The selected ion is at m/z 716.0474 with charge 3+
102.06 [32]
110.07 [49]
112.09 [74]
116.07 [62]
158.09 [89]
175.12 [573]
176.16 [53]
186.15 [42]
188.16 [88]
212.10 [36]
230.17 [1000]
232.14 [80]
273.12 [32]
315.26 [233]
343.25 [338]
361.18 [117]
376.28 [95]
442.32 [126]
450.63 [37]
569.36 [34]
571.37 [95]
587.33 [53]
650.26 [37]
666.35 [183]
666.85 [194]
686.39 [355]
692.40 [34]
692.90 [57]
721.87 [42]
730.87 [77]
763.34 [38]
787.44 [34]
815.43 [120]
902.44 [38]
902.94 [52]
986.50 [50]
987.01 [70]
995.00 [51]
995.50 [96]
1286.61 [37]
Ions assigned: {"immonium E": 102.06, "immonium R-NH3": 112.09, "y1-NH3": 158.09, "y1": 175.12, "internal PN": 212.10, "cleaved tag": 230.17, "y2-NH3": 273.12, "a1": 315.26, "b1": 343.25, "y3": 361.18, "b2": 442.32, "internal PNK[+229.1629]": 569.36, "b3": 571.37, "y5": 650.26, "y9^2": 666.35, "y9^2 isotope": 666.85, "b4": 686.39, "b8^2": 692.40, "b8^2 isotope": 692.90, "y10-H2O^2": 721.87, "y10^2": 730.87, "y6": 763.34, "a5": 787.44, "b5": 815.43, "y13^2": 902.44, "y13^2 isotope": 902.94, "b13^2": 986.50, "b13^2 isotope": 987.01}
Best hit: [+229.1629]-IVEDEPNK[+229.1629]IC[+57.0215]EADR [99%]
Monoisotopic mass: 2145.1142 Da
Precursor mass error: +2.9 ppm
Share of listed intensity explained: 85%
Protein match: Exportin-2 (Cse1l, Q9ERK4)
Species: Mus musculus
Measured neutral mass: 2145.120 Da

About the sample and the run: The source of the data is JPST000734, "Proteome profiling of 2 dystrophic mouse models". The sample was obtained from Mus musculus. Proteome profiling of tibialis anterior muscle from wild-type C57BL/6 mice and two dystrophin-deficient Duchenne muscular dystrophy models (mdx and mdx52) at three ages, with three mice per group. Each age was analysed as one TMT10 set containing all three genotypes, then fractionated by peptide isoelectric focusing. Sample details: strain: C57BL/6 background; material: tibialis anterior muscle; health: mixed: healthy and Duchenne muscular dystrophy models; time: 80 weeks of age; multiplexed genotypes: wild type, mdx, mdx52 (3 mice each); fraction: IEF fraction 31. Digested with trypsin. Instrument used: Q Exactive. Fragmentation used: HCD.